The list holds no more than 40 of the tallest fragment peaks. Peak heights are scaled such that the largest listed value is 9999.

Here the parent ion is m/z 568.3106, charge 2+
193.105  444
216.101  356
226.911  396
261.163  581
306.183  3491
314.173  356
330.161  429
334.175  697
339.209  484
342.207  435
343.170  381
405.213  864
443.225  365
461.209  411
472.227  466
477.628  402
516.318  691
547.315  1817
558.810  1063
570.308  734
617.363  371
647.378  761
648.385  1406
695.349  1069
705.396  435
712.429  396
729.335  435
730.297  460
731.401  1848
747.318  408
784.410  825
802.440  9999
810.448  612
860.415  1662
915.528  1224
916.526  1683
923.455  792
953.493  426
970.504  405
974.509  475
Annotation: y4 at 516.318; y5 at 617.363; y6 at 731.401; y7 at 802.440; y8 at 915.528; b2 at 334.175; b3 at 405.213; a2 at 306.183
Proposed sequence: (+57.02)-YIANTVELR (prob. 85%)
Modified residues: carbamidomethylation on the N-terminus; Explained intensity: 47%; Backbone bonds with an ion: 5 of 8; Organism: Homo sapiens; Residues whose order the peaks leave open: V6-R9

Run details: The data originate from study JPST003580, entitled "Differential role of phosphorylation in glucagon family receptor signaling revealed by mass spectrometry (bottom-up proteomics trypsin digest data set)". The sample was taken from Homo sapiens. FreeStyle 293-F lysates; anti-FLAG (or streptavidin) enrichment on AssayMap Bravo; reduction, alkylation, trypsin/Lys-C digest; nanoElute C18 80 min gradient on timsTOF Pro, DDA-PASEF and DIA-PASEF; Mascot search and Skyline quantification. Sample conditions: strain: FreeStyle 293-F; material: cells; treatment: vehicle (DMSO); time: 10 min. Digested with trypsin.